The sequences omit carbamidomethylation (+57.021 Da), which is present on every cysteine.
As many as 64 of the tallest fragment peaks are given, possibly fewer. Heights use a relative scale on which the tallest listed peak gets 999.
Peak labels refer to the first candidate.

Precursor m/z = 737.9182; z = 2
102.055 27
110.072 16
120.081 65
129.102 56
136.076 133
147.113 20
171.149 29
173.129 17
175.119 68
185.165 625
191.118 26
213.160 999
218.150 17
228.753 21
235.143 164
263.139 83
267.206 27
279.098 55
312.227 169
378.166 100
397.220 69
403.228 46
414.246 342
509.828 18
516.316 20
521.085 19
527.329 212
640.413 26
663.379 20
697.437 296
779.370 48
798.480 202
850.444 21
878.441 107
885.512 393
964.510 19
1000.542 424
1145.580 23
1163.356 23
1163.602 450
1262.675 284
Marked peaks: y1 +R (175.119); y4 +PAA (414.246); y5 +L (527.329); y6 +I (640.413); y7 +G (697.437); y8 +T (798.480); y9 +S (885.512); y10 +D (1000.542); y11 +Y (1163.602); y12 +V (1262.675); b2 +IV (213.160); b3 +V (312.227); y4-NH3 (397.220); a2 (185.165); int. VY-CO (235.143); int. VY (263.139); int. YD (279.098); int. VYD (378.166); imm. Y (136.076)
Rank 1: IVVYDSTGILPAAR, probability 99%
Chemical formula: C67H111N17O20 | Precursor mass error: +1.8 ppm | Bonds covered: 10 of 13 | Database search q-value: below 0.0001 | Organism: Caulobacter vibrioides | Order taken from the database: I1-V2, P11-A13

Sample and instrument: Organism of origin: Caulobacter vibrioides. The sample: strain: NA1000 derivative; material: cells; extract: anti-FLAG co-immunoprecipitation after formaldehyde crosslinking. Proteins were proteolysed with trypsin. Instrument: Q Exactive Plus (fragmentation by HCD).